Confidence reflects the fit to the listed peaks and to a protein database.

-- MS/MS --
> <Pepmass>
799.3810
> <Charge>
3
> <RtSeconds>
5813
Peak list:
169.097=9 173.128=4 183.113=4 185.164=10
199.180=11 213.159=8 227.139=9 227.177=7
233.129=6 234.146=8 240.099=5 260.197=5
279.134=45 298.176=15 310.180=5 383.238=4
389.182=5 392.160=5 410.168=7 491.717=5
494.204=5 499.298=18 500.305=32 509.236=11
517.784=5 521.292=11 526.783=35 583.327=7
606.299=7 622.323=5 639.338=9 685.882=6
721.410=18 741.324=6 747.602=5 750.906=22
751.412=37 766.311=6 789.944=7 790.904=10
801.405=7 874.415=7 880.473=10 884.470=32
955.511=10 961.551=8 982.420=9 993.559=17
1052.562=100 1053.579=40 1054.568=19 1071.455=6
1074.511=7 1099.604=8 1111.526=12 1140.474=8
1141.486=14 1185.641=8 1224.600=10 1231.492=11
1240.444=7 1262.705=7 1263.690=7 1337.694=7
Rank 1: IGSNAYC(cam)FSAC(cam)LPAYTVTSVSK
Probability correct: 0.90
Runners-up: none found
Modified residues: carbamidomethylation on C7 and carbamidomethylation on C11
Calculated mass: 2395.1188 Da
Precursor error: +1.0 ppm
Matched intensity: 32%
Bonds covered: 9 of 21
Organism: Saccharomyces cerevisiae
Order not shown by the fragments: I1-C7, F8-A10, T16-V17, T18-V20, S21-K22
Explained peaks: y10 1052.56, y10 2+ 526.78, y8 884.47, y7 721.41, y5 521.29, b11 1231.49, y9 955.51, b9-H2O 982.42, y2 234.15, y11 2+ 583.33, b10 1071.46, b7 766.31, y10-H2O 2+ 517.78

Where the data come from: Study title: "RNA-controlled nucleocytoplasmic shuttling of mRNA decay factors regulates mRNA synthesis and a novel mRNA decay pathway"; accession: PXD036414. Organism(s): Saccharomyces cerevisiae. Conditions of this sample: treatment: anti-FLAG pull-down (bait Xrn1-FLAG); extract: SDS-PAGE in-gel tryptic digest. enzyme=trypsin. The spectra come from Q Exactive, and fragmentation was by HCD.